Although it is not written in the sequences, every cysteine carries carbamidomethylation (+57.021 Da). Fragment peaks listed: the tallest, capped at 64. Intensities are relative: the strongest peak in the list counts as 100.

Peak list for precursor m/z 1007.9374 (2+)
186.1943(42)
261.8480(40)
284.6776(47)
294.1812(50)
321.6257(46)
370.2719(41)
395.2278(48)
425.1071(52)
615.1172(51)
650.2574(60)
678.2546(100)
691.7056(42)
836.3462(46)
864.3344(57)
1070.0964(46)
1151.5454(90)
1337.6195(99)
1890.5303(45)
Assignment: YDFDHWSQGGNANQTFK (prob. 90%)
From protein: Carbohydrate binding module family 6 protein (Fjoh_3324, A5FEN6)
Residues: 618-634
Species: Flavobacterium johnsoniae
Order taken from the database: Y1-H5, S7-Q14, F16-K17
Ion assignments: 678.25 -> b5, 1337.62 -> y12, 1151.55 -> y11, 650.26 -> a5, 864.33 -> b6, 294.18 -> y2, 395.23 -> y3

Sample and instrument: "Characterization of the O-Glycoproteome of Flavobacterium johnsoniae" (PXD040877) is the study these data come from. The biological source of the sample is Flavobacterium johnsoniae UW101. Sample conditions: strain: UW101; extract: SDS-PAGE gel bands, trypsin digest. The digest was prepared with trypsin. Run on Orbitrap Fusion Lumos.